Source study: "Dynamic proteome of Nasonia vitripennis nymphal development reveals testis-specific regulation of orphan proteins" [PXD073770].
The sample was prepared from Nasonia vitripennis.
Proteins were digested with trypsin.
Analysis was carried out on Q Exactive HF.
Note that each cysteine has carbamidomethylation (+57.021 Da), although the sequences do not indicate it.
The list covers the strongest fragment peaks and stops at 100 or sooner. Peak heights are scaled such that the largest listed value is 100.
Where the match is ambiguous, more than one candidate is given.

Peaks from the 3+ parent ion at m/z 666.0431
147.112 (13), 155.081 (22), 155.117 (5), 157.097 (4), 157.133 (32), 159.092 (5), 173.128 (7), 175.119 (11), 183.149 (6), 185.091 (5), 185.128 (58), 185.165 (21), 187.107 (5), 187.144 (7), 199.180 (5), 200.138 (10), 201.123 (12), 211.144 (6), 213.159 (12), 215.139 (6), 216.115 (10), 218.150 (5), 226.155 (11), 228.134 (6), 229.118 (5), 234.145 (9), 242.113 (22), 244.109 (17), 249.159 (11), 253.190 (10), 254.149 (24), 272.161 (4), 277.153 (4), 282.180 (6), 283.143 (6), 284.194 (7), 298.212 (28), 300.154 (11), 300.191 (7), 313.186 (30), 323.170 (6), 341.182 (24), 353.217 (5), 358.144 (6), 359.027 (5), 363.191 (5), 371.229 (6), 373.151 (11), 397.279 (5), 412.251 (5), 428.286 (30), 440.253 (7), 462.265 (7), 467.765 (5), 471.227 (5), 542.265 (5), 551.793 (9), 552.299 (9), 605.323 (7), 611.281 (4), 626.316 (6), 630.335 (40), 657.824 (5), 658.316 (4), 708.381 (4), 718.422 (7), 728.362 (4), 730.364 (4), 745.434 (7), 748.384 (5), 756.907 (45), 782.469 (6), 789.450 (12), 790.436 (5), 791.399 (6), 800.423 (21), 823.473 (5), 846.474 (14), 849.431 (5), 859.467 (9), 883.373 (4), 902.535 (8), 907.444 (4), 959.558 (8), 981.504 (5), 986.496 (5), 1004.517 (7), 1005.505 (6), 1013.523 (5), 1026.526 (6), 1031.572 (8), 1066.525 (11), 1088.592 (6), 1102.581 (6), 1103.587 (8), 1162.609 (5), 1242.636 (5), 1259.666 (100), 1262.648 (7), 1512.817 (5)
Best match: IAIVSPGVPMEIALNKESK
Reliability: 99%
Error: +0.0 ppm
Share of listed intensity explained: 48%
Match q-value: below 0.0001
Residues whose order the peaks leave open: I1-A2, G7-V8, A13-L14, N15-K16
Ion assignments: 147.112 y1, 157.133 a2, 185.128 b2, 234.145 y2, 242.113 internal-SPG, 254.149 internal-PGV, 282.180 internal-IVS-H2O, 284.194 internal-AIV, 298.212 b3, 300.191 internal-IVS, 341.182 internal-VSPG, 358.144 internal-PME, 363.191 y3, 371.229 internal-AIVS, 397.279 b4, 471.227 internal-PMEI, 542.265 internal-PMEIA, 605.323 y5, 611.281 internal-PGVPME, 630.335 y11++, 708.381 y13++, 756.907 y14++, 789.450 y7, 800.423 y15++, 902.535 y8, 1031.572 y9, 1162.609 y10, 1242.636 y11-NH3, 1259.666 y11, 1512.817 y14